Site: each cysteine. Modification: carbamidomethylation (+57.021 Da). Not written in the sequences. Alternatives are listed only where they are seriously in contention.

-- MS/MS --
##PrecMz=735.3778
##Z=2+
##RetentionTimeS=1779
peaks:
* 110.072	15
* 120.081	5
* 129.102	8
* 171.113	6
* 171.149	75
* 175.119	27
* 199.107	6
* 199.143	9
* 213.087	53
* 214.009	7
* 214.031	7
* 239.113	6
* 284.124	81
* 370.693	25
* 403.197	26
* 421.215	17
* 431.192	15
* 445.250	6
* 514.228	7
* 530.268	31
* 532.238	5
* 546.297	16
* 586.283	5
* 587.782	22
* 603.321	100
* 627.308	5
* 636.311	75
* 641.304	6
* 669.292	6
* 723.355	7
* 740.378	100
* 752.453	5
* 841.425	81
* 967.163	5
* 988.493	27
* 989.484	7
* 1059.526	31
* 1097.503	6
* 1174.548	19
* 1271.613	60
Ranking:
* VVPDAFTHGTAAQR (confident, 99%)
Chemical formula: C64H100N20O20
Precursor mass error: -0.8 ppm
Explained intensity: 90%
What each peak is: 175.119 is y1, 445.250 is y4, 546.297 is y5, 603.321 is y6, 740.378 is y7, 370.693 is y7(2+), 841.425 is y8, 421.215 is y8(2+), 988.493 is y9, 1059.526 is y10, 530.268 is y10(2+), 1174.548 is y11, 587.782 is y11(2+), 1271.613 is y12, 636.311 is y12(2+), 199.143 is b2, 723.355 is y7-17, 627.308 is y12-18(2+), 171.149 is a2, 213.087 is internal PD, 239.113 is internal TH, 284.124 is internal PDA, 431.192 is internal PDAF, 532.238 is internal PDAFT, 669.292 is internal PDAFTH, 110.072 is immonium H, 120.081 is immonium F

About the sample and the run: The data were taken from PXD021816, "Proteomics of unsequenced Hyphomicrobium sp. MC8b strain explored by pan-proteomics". Source species: Hyphomicrobium sp. MC8b. The sample: strain: MC8b; material: cells; medium: mineral minimal medium; time: exponential phase; genome: PRJEB40967. The sample was digested using trypsin. Instrument | Q Exactive HF.